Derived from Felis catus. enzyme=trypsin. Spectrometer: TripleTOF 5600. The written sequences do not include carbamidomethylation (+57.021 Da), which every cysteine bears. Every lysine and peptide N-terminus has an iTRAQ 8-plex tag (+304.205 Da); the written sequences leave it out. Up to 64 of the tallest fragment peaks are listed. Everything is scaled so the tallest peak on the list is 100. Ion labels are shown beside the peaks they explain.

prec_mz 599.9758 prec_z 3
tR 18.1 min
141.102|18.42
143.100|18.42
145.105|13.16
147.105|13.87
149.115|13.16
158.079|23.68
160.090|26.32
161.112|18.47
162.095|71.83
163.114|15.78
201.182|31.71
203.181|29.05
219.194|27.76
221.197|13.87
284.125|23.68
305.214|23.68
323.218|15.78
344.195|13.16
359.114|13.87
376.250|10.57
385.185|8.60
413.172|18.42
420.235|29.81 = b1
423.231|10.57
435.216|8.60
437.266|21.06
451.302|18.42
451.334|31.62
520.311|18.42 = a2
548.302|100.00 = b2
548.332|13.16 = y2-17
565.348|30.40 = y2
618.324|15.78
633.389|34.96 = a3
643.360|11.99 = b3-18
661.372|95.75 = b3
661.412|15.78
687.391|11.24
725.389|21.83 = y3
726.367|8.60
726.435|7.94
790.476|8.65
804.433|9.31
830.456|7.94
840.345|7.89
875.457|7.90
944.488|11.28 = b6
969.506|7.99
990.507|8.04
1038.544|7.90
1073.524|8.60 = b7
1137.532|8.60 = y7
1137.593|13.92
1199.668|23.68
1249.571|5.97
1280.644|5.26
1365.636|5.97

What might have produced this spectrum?
* DQLPADECNK	0.98

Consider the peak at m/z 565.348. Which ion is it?
That's y2 at m/z 565.348, in other words the last 2 residues (NK), charge 1+.

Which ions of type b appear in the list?
b1, b2, b3, b6 and b7.

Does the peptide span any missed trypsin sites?
Zero.

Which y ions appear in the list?
y2, y3 and y7.